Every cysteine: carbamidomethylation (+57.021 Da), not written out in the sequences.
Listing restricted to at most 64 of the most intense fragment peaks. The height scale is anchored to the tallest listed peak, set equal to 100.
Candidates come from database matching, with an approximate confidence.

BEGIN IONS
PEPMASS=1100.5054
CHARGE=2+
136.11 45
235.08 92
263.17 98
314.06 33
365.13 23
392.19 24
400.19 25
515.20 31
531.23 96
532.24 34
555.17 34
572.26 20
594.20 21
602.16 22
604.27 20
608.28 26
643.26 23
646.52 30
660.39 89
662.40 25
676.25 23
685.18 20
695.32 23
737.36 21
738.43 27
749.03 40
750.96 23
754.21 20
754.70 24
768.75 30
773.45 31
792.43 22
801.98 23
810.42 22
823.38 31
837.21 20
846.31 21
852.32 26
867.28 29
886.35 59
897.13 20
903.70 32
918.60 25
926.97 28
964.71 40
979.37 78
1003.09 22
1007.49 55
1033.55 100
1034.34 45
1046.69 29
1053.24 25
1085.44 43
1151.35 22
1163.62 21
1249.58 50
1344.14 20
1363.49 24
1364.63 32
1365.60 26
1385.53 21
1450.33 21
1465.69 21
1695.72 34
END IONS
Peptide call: YVEIDDTDSEFLLENNQR 99%
Modified residues: none | Calculated mass: 2198.9968 Da | Error: -0.2 ppm | From protein: Cell division topological specificity factor (minE, Q10Z39) | Position in protein: 55-72
Ions assigned: {"y4": 531.23, "y5": 660.39, "y6": 773.45, "y7": 886.35, "y8": 1033.55, "y10": 1249.58, "y11": 1364.63, "y12": 1465.69, "y14": 1695.72, "b2": 263.17, "b3": 392.19, "y3-NH3": 400.19, "y5-NH3": 643.26, "b5-H2O": 602.16, "a2": 235.08, "y4 isotope": 532.24, "y11 isotope": 1365.60}

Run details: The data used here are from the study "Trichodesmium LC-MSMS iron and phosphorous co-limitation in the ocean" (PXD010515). In terms of species, the sample is from Trichodesmium erythraeum IMS101. Sample conditions: strain: IMS101. Enzymatic digestion was performed using trypsin. Instrument = Orbitrap Fusion. Fragment tolerance: 0.5 m/z.